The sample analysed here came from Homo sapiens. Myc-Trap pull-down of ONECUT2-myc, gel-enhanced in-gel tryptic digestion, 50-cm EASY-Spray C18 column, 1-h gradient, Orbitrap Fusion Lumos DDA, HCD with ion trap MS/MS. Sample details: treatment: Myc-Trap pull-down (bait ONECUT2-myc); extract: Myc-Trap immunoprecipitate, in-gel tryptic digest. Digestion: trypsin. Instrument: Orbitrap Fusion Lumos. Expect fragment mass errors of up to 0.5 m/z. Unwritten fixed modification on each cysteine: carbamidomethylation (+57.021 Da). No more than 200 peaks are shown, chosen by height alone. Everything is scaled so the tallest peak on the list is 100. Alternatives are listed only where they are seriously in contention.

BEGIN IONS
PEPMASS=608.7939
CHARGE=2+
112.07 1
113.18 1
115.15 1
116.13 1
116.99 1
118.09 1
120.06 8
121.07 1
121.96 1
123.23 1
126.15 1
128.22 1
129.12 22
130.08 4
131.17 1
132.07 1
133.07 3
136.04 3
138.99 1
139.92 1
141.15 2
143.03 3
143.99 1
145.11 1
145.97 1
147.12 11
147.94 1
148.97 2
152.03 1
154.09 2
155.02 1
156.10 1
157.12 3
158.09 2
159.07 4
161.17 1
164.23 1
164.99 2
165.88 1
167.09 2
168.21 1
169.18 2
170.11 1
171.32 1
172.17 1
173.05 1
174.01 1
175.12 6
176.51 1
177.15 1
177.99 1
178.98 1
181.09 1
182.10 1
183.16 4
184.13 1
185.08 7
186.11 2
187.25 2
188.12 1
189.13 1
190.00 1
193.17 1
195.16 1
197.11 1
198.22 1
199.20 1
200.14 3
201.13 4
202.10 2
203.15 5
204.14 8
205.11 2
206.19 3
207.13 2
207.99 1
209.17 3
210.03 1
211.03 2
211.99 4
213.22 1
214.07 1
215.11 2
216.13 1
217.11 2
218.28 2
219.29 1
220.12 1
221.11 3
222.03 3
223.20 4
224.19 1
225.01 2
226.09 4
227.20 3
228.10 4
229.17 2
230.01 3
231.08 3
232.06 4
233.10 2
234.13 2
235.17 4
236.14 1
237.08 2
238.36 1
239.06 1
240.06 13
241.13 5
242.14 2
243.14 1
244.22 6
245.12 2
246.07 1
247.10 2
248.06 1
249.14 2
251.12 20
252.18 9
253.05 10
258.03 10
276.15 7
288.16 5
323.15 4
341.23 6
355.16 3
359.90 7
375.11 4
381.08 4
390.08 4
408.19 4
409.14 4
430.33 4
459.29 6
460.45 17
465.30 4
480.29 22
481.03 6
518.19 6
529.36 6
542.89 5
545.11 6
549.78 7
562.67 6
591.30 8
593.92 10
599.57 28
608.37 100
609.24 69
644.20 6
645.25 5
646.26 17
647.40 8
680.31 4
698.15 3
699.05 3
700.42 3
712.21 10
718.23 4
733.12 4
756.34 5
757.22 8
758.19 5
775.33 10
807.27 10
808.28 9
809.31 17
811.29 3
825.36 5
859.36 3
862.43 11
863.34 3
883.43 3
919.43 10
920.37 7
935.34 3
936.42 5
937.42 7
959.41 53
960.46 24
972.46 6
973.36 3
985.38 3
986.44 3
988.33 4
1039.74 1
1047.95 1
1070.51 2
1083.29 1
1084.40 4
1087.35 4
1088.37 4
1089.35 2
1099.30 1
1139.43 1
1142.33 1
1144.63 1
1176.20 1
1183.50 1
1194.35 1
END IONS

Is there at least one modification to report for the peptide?
No reportable modification.

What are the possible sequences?
1. EQPSEGATELR	0.99

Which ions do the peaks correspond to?
y9 at 959.41 | precursor-H2O(2+) at 599.57 | y9 13C at 960.46 | y9(2+) at 480.29 | y6 at 646.26 | b2-H2O at 240.06 | y8 at 862.43 | y7 at 775.33 | b2 at 258.03 | y6 13C at 647.40 | y1 at 175.12 | y4 at 518.19 | y2 at 288.16 | y10 at 1087.35 | y8 13C at 863.34 | b3 at 355.16 | a2 at 230.01

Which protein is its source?
Ras-responsive element-binding protein 1 (RREB1, Q92766), residues 1293 to 1303.

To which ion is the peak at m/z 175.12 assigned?
m/z 175.12 is labelled y1, which refers to the last residue (R), charge 1+.

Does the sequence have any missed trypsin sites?
No missed cleavages.

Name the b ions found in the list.
b2 and b3.